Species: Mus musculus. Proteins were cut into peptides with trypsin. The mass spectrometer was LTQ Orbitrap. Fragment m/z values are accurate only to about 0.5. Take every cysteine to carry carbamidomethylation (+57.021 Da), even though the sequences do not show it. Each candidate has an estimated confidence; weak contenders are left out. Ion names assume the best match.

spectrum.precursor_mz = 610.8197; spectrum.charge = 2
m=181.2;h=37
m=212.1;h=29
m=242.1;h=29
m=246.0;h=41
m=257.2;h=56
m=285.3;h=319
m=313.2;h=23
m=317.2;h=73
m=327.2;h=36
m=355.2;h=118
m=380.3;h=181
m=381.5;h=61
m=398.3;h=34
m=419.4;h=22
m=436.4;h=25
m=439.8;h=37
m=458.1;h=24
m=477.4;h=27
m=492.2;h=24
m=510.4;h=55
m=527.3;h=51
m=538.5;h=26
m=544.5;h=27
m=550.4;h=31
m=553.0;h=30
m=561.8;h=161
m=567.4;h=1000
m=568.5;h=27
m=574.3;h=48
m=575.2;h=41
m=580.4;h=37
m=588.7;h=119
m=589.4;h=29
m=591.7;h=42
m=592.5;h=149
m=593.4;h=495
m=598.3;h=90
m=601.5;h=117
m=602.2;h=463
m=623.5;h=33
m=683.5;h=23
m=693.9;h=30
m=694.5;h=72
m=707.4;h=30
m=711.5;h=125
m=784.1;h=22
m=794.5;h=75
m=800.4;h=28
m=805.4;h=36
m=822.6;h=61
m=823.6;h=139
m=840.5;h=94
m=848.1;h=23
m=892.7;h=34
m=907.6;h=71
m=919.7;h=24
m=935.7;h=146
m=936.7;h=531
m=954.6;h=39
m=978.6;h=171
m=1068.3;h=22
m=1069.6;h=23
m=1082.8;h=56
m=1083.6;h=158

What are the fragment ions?
y4 510.4
y5 +I 623.5
y6 +A 694.5
y7 +E 823.6
y8 +L 936.7
y9 +F 1083.6
b2 +HF 285.3
b3 +L 398.3
b4 +E 527.3
b5 +A 598.3
b6 +I 711.5
b7 +E 840.5
b8 +N 954.6
y8-NH3 919.7
b3-H2O 380.3
b5-H2O 580.4
b7-H2O 822.6
a2 257.2
parent-H2O++ 602.2

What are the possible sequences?
HFLEAIENNK[+6.0201]
Match confidence: firm, 99%